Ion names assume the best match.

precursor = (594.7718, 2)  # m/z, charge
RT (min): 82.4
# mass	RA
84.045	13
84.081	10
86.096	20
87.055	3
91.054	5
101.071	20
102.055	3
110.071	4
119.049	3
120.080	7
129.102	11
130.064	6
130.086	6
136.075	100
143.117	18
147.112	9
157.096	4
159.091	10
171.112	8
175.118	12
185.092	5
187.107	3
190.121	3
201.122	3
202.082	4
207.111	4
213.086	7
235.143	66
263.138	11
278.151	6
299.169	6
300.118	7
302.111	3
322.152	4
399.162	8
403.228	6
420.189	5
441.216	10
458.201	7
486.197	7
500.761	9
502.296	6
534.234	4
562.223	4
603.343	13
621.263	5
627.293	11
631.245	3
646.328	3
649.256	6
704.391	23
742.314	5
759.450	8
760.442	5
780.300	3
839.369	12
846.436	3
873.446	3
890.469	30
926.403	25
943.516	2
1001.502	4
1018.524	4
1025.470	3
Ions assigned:
- 84.081: imm K-NH3
- 129.102: y1-H2O
- 130.086: y1-NH3
- 136.075: imm Y
- 147.112: y1
- 157.096: internal-SP-CO
- 159.091: imm W
- 185.092: internal-SP
- 187.107: internal-VS
- 213.086: internal-PD
- 235.143: a2
- 263.138: b2
- 278.151: y2
- 300.118: internal-SPD
- 302.111: internal-DW
- 399.162: internal-PDW
- 420.189: y6++
- 441.216: y3
- 486.197: internal-SPDW
- 562.223: internal-PDWY
- 627.293: y4
- 742.314: y5
- 839.369: y6
- 926.403: y7
- 1025.470: y8
Candidate sequences: {"YVSPDWYMK": "99%"}
Modified residues: none
Monoisotopic mass: 1187.5321 Da
Intensity explained: 54%
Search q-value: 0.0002
Organism: Mytilus edulis
Neutral mass: 1187.529 Da
Order taken from the database: none
Apparently also in the isolation window: GLQWTTVVER [z=2] - b2 171.112, y1 175.118, b3 299.169, y3 403.228, y4 502.296, y5 603.343, y6 704.391, y7 890.469, y8 1018.524

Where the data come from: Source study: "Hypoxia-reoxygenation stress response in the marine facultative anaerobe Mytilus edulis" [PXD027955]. The sample is from Mytilus edulis. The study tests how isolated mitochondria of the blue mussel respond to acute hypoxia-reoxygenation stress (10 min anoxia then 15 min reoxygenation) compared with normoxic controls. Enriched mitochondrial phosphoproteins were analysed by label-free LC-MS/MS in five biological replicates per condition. Conditions of this sample: material: digestive gland mitochondria; extract: phosphoprotein enrichment; treatment: hypoxia-reoxygenation (10 min anoxia, 15 min reoxygenation). Proteolytic enzyme: trypsin. Tandem mass spectra were obtained on Q Exactive.